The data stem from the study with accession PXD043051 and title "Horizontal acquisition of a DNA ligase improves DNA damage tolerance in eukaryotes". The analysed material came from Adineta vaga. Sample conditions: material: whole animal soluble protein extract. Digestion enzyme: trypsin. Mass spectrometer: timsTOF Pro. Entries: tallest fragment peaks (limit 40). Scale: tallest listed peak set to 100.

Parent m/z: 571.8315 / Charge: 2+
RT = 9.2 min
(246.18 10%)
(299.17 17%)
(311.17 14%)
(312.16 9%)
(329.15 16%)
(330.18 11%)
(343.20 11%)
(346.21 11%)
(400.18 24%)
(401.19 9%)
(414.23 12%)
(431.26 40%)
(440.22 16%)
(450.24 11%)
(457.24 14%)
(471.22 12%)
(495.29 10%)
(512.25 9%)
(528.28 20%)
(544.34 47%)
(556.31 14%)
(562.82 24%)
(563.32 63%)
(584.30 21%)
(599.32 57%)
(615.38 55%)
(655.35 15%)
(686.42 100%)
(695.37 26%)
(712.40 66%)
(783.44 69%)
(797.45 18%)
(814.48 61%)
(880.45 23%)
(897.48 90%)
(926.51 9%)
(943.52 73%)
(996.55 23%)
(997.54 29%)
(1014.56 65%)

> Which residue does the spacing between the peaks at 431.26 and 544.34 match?
Spacing 113.08 -> leucine or isoleucine (L/I), residue mass 113.08.

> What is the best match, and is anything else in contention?
KAEQAALANVK - high, 99%

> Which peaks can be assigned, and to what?
246.18 [y2], 299.17 [internal LAN], 311.17 [b3-H2O], 312.16 [b3-NH3], 329.15 [internal AEQ], 343.20 [y3-NH3], 400.18 [internal AEQA], 414.23 [y4-NH3], 431.26 [y4], 440.22 [b4-NH3], 457.24 [b4], 528.28 [b5], 544.34 [y5], 562.82 [precursor-H2O²⁺], 563.32 [precursor-NH3²⁺], 599.32 [b6], 615.38 [y6], 686.42 [y7], 695.37 [b7-NH3], 712.40 [b7], 783.44 [b8], 797.45 [y8-NH3], 814.48 [y8], 880.45 [b9-NH3], 897.48 [b9], 926.51 [y9-NH3], 943.52 [y9], 996.55 [b10], 997.54 [y10-NH3], 1014.56 [y10]

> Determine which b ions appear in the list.
b4, b5, b6, b7, b8, b9 and b10.

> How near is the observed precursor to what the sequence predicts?
Referenced to the computed m/z of 571.8300, the error is +2.6 ppm.

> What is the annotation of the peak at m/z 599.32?
The peak at m/z 599.32 comes from b6, that is, the first 6 residues (KAEQAA), charge 1+.

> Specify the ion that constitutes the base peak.
m/z 686.42 is labelled y7, which refers to the last 7 residues (AALANVK), charge 1+.